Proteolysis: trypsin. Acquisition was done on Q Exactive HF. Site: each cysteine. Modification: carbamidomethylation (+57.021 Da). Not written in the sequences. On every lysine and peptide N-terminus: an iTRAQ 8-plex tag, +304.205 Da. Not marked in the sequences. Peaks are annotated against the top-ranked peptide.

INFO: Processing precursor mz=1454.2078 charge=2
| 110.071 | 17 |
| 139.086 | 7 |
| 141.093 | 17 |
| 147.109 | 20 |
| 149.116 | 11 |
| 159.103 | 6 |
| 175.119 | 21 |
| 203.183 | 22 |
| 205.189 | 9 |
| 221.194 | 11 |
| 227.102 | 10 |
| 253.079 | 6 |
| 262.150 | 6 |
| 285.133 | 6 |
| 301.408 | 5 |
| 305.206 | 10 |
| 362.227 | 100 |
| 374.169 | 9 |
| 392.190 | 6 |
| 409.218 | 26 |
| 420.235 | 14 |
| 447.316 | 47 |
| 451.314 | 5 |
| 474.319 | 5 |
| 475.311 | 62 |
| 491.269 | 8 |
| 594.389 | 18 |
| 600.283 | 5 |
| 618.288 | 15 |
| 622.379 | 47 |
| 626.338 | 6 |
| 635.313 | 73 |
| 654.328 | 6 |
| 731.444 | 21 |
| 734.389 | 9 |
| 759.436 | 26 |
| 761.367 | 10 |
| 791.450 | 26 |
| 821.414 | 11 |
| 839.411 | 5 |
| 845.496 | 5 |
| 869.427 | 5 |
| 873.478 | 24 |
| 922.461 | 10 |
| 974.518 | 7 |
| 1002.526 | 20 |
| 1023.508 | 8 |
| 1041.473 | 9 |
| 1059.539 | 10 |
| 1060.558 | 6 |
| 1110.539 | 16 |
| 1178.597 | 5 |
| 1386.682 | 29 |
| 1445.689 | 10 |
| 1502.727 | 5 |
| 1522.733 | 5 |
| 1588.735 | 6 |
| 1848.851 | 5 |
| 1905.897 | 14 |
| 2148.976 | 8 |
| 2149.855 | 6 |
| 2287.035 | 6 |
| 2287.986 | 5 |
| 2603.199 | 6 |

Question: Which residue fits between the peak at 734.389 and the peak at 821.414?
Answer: The peaks are 87.025 apart, matching serine (S) with residue mass 87.032.

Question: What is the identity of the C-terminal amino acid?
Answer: It is arginine (R).

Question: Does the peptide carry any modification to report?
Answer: No modification to report.

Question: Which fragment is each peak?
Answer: y1 +R (175.119) | y2 +S (262.150) | y3 +F (409.218) | y5 +PE (635.313) | y6 +V (734.389) | y7 +S (821.414) | y8 +T (922.461) | y9 +T (1023.508) | y10 +S (1110.539) | y12 +YI (1386.682) | y14 +SD (1588.735) | y16 +PY (1848.851) | y17 +G (1905.897) | y19 +NE (2148.976) | b2 +GI (475.311) | b3 +F (622.379) | b4 +H (759.436) | b5 +N (873.478) | b6 +E (1002.526) | b7 +G (1059.539) | b11^2 (761.367) | y3-17 (392.190) | y5-17 (618.288) | a2 (447.316) | a3 (594.389) | a4 (731.444) | precursor-17^2 (1445.689) | int(PE) (227.102) | int(FH) (285.133) | int(PEF) (374.169) | imm H (110.071)

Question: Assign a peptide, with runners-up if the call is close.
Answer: {"GIFHNEGPYSDYISTTSVPEFSR": "99%"}